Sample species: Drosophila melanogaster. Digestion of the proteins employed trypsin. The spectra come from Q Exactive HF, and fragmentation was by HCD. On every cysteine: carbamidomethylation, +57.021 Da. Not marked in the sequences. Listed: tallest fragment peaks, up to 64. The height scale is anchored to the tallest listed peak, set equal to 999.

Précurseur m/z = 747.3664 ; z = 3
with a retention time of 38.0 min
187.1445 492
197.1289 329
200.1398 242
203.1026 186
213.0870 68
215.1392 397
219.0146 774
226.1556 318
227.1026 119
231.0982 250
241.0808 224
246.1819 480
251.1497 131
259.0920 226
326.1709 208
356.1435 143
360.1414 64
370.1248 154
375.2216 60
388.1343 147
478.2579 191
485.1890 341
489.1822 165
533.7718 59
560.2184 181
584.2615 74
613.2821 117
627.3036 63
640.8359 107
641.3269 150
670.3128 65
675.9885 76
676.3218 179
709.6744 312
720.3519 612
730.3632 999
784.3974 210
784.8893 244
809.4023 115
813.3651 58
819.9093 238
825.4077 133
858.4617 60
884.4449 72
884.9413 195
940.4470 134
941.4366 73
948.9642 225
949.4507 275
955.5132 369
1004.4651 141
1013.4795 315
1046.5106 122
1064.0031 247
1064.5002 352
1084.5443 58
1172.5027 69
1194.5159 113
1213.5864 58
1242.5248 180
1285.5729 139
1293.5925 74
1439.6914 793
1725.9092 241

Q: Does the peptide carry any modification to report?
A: No, none to report.

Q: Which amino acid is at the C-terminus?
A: The residue is lysine (K).

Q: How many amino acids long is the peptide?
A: It contains 19 residues.

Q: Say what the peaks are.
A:
y2	246.18
y3	375.22
y6	730.36
y7	858.46
y8	955.51
y8(2+)	478.26
y9	1084.54
y10	1213.59
y12	1439.69
y12(2+)	720.35
y13(2+)	784.40
y14(2+)	819.91
y15(2+)	884.44
y16(2+)	948.96
y17(2+)	1013.48
y17(3+)	675.99
y18(2+)	1064.00
y18(3+)	709.67
b2	215.14
b11	1285.57
y9-18(2+)	533.77
y16-17(2+)	940.45
y17-18(2+)	1004.47
b2-18	197.13
b3-18	326.17
b5-18	584.26
a2	187.14
internal AK	200.14
internal TE-28	203.10
internal TE-18	213.09
internal KP	226.16
internal PE	227.10
internal TE	231.10
internal EE-18	241.08
internal EE	259.09
internal PEE	356.14
internal TEE	360.14
internal EEE-18	370.12
internal EEE	388.13
internal PEEE	485.19
internal TEEE	489.18
y17(3+) M+1	676.32
y18(2+) M+1	1064.50

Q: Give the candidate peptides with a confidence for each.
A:
1) ITEEEAKPEEEPKPEEEVK | 0.99